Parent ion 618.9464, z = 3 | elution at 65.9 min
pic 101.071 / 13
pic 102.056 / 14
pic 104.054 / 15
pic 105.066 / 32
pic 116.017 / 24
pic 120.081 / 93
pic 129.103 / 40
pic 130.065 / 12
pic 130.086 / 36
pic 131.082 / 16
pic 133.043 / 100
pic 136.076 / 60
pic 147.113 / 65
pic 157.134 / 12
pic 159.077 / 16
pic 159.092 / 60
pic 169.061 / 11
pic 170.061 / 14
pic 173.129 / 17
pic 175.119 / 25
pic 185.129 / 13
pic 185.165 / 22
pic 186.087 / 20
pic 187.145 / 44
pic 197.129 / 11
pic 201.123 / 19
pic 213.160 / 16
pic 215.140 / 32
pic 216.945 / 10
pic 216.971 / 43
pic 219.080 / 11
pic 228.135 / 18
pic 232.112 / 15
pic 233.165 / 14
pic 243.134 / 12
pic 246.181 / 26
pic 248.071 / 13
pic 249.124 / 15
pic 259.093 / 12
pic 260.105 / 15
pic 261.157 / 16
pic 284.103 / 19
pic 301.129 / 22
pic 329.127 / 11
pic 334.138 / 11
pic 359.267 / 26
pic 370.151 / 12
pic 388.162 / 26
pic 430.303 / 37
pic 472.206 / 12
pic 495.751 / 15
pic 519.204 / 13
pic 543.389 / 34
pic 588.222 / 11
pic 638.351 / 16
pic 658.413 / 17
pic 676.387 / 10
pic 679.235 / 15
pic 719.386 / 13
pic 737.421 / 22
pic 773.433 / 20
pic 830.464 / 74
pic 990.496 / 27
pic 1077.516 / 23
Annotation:
147.113	y1
246.181	y2
359.267	y3
430.303	y4
543.389	y5
658.413	y6
773.433	y7
830.464	y8
990.496	y9
495.751	y9^2+
1077.516	y10
301.129	b2
388.162	b3
519.204	b4
679.235	b5
129.103	y1-H2O
130.086	y1-NH3
284.103	b2-NH3
370.151	b3-H2O
104.054	immonium M
133.043	immonium C(cam)
159.092	immonium W
Rank 1: WNSMC(cam)VSC(cam)GN(deam)DIALVK, 0.98
Chemical formula: C77H123N21O26S3; Monoisotopic mass: 1853.8110 Da; Precursor mass error: +3.4 ppm; Intensity explained: 46%; From protein: Chymotrypsin-like elastase family member 3B (Cela3b, Q9CQ52); Location: 112-127; Measured neutral mass: 1853.817 Da; Stretches of unproven order: W1-N2

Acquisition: Species listed for the study: Homo sapiens and Mus musculus. Protein digestion was performed with trypsin. How were the ions fragmented? By HCD.